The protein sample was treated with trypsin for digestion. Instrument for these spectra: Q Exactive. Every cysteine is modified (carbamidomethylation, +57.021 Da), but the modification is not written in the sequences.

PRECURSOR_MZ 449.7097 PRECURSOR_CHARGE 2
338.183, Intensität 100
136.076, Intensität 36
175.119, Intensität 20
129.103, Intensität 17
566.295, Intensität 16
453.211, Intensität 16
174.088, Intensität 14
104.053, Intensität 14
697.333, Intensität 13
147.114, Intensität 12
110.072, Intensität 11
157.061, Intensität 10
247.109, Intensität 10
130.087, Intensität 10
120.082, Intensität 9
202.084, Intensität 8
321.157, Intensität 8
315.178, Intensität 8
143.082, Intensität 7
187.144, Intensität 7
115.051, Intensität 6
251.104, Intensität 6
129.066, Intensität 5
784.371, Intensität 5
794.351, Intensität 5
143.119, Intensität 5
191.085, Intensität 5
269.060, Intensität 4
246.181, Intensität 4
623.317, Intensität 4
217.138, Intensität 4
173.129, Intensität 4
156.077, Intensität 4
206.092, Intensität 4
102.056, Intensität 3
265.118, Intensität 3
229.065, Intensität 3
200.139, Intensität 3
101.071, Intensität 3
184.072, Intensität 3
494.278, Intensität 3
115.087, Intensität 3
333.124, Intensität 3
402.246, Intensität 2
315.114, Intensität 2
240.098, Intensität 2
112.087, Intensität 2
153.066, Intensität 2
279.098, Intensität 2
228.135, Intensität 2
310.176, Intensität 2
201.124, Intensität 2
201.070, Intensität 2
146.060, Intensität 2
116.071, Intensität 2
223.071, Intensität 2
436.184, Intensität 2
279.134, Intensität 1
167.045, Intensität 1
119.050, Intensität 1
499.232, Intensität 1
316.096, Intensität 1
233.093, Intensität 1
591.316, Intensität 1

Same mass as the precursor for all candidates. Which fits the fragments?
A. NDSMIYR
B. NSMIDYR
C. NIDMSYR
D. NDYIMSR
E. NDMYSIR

The answer is B. The b and y ion matches total 3 for A, 8 for B, 4 for C, 2 for D and 2 for E.

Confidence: near certain, 99%
Labelled peaks:
y2+: 338.183
imm Y: 136.076
y1+: 175.119
y4+: 566.295
y3+: 453.211
a2+: 174.088
imm M: 104.053
y5+: 697.333
b2+: 202.084
y2-NH3+: 321.157
internal-DY-CO: 251.104
y6+: 784.371
b2-H2O+: 184.072
b3+: 333.124
b3-H2O+: 315.114
imm R-NH3: 112.087
internal-DY: 279.098
y3-NH3+: 436.184
b3-NH3+: 316.096